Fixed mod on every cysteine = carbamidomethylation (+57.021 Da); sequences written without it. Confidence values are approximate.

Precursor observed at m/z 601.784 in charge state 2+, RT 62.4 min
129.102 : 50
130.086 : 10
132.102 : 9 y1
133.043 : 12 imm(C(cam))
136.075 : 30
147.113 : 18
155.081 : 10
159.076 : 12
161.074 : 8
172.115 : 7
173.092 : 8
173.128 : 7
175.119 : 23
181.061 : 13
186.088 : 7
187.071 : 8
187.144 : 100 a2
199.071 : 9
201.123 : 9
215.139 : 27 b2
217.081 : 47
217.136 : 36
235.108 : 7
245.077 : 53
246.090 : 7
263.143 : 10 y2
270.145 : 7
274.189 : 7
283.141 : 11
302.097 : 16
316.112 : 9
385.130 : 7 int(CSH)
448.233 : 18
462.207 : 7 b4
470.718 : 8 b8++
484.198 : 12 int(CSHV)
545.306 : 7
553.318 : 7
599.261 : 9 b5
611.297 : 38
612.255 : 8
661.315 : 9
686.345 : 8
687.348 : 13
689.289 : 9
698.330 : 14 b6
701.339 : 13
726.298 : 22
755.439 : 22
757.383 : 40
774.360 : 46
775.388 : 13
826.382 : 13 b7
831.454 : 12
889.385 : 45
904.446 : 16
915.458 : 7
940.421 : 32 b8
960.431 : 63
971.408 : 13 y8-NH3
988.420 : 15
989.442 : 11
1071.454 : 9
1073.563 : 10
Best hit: TICSHVQNMI
ID confidence: firm
Elemental formula: C49H83N15O16S2
Measured neutral mass: 1201.553 Da
Termini: one end was not made by the enzyme

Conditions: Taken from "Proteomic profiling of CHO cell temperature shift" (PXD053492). Organism of origin: Cricetulus griseus. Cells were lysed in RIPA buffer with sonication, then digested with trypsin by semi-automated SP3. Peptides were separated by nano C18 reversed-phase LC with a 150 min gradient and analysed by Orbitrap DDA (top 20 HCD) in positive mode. Conditions of this sample: strain: CHO-K1 (monoclonal antibody producing); material: cells; medium: SFM-II; treatment: 37 °C (no shift). Proteins were cut into peptides with trypsin. Acquired on Orbitrap Eclipse with HCD.